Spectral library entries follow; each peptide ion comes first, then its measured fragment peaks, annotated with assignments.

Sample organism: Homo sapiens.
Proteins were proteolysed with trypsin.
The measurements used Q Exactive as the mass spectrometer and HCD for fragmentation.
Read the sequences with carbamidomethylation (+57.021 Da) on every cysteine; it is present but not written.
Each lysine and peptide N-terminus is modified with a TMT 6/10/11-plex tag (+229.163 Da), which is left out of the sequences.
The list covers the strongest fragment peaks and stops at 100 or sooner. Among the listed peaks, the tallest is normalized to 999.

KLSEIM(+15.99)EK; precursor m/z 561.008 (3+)
136.076; 52
173.149; 26
175.119; 14
175.156; 11
176.159; 13
186.153; 15
188.159; 27
230.170; 365 = intact tag
248.180; 120
273.213; 27
280.220; 80
293.184; 42
294.218; 66 = b1 2+
301.244; 38
313.244; 10
315.259; 11
330.269; 10
336.761; 64
350.759; 42 = b2 2+
376.275; 156 = y1
380.279; 44
393.774; 12
394.275; 106 = b3 2+
415.799; 11
432.314; 15
433.310; 11
444.799; 238
458.291; 11
458.796; 353 = b4 2+
487.306; 51 = y2-H2O
489.359; 10
492.647; 14
500.838; 10
501.341; 383
505.319; 82 = y2
510.998; 59
515.339; 92 = b5 2+
520.988; 27
525.662; 14
531.298; 10
533.673; 26
534.007; 30
539.343; 128
539.677; 999 = precursor-CH4SO 3+
556.003; 57
556.857; 39
587.428; 30 = b1
588.355; 173 = y3-CH4SO
621.378; 48
630.381; 25
630.885; 27
694.434; 56
701.439; 74 = y4-CH4SO
721.439; 31
722.944; 38
729.949; 95
730.451; 253
731.954; 225
759.461; 12
761.467; 13
762.447; 31
763.454; 32
787.542; 11 = b3
830.480; 25 = y5-CH4SO
844.552; 13
846.561; 12
872.544; 10
888.593; 22 = a4
916.588; 71 = b4
917.511; 34 = y6-CH4SO
963.564; 10
964.570; 14
1029.671; 12 = b5
1030.598; 49 = y7-CH4SO
1300.772; 26
1302.764; 45
1306.786; 41
1630.703; 11
Est. probability: 0.99

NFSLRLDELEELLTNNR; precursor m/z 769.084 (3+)
120.081; 314 = imm(F)
136.076; 124
158.093; 151 = y1-NH3
159.092; 84
171.092; 129
173.129; 85 = internal-SL-CO
175.119; 377 = y1
186.153; 47
201.124; 83 = internal-SL
215.140; 114 = internal-LT
216.098; 91 = internal-TN
229.118; 117 = internal-LD
230.170; 940 = intact tag
243.134; 187 = internal-EL
245.077; 138 = internal-DE
248.181; 226
253.166; 54
255.109; 49
272.136; 127 = y2-NH3
273.213; 51
287.135; 98
309.120; 50
329.239; 51
344.214; 175 = b1
354.167; 102 = internal-ELE-H2O
358.161; 104 = internal-LDE
363.706; 51
372.177; 103 = internal-ELE
376.276; 521
386.179; 122 = y3-NH3
403.204; 46 = y3
410.256; 97
424.254; 306 = b5 2+
428.229; 189
450.778; 53
463.308; 134
470.201; 86
475.272; 160
487.226; 116 = y4-NH3
489.308; 47
489.361; 92
489.804; 115
491.284; 151 = b2
502.317; 166
504.253; 282 = y4
537.808; 49
538.309; 999 = b7 2+
578.314; 324 = b3
588.356; 303
588.831; 86
600.357; 84
602.830; 222 = b8 2+
617.336; 246 = y5
634.344; 51
650.355; 144
659.372; 122 = b9 2+
679.846; 112
685.448; 48
691.400; 225 = b4
697.446; 100
701.438; 90
708.426; 112
709.896; 106
723.892; 381 = b10 2+
725.384; 50
725.724; 194
730.422; 386 = y6
744.370; 118
744.867; 142
763.078; 145 = precursor-H2O 3+
763.412; 331 = precursor-NH3 3+
774.419; 244
788.415; 884 = b11 2+
816.469; 282
830.475; 308 = b5-NH3
830.962; 156
841.447; 50 = y7-H2O
844.956; 405 = b12 2+
859.464; 334 = y7
860.479; 85
901.500; 202 = b13 2+
918.492; 103
945.509; 145
952.020; 47 = b14 2+
981.513; 52 = y16 2+
988.508; 335 = y8
1009.538; 83
1018.565; 49
1038.533; 122
1058.587; 179 = b7-NH3
1066.547; 129
1074.061; 223
1074.556; 546
1101.590; 186 = y9
1187.629; 176 = b8-NH3
1212.619; 82 = y10-H2O
1230.633; 440 = y10
1345.675; 149
1458.745; 141 = y12
1575.825; 108 = b11
Est. probability: 0.99